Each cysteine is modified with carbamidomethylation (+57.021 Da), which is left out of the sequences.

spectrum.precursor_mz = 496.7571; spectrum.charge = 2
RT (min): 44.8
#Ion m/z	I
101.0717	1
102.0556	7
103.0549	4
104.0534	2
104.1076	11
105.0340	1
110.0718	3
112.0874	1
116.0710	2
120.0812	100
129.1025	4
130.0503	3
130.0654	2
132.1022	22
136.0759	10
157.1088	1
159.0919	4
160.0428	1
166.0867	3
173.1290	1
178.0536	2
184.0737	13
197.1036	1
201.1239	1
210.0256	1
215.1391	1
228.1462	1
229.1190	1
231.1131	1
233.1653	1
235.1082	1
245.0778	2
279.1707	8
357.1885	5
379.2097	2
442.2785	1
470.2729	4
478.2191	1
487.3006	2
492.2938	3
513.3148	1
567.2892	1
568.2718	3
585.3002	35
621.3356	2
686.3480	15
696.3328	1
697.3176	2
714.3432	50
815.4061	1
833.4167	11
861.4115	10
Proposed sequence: RAELDEFL (prob. 0.99)
Modifications: none | Molecular formula: C44H69N11O15 | Theoretical neutral mass: 991.4975 Da | Precursor mass error: +2.2 ppm | Share of listed intensity explained: 76% | Precursor neutral mass: 991.500 Da | Termini: one end was not made by the enzyme | Stretches of unproven order: R1-A2
Ions assigned: 102.0556 is imm. E; 112.0874 is imm. R-NH3; 120.0812 is imm. F; 132.1022 is y1; 201.1239 is int(LD-CO); 228.1462 is b2; 229.1190 is int(LD); 245.0778 is int(DE); 279.1707 is y2; 357.1885 is b3; 442.2785 is a4; 470.2729 is b4; 567.2892 is b5-H2O; 568.2718 is b5-NH3; 585.3002 is b5; 686.3480 is a6; 696.3328 is b6-H2O; 697.3176 is b6-NH3; 714.3432 is b6; 833.4167 is a7; 861.4115 is b7

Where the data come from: Source species: Macrostomum lignano. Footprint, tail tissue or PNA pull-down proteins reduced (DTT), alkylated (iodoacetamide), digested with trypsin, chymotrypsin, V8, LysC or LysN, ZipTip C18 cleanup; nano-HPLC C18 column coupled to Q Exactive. The peptides result from digestion with Lys-N. The mass spectrometer used was Q Exactive, with HCD as the fragmentation method.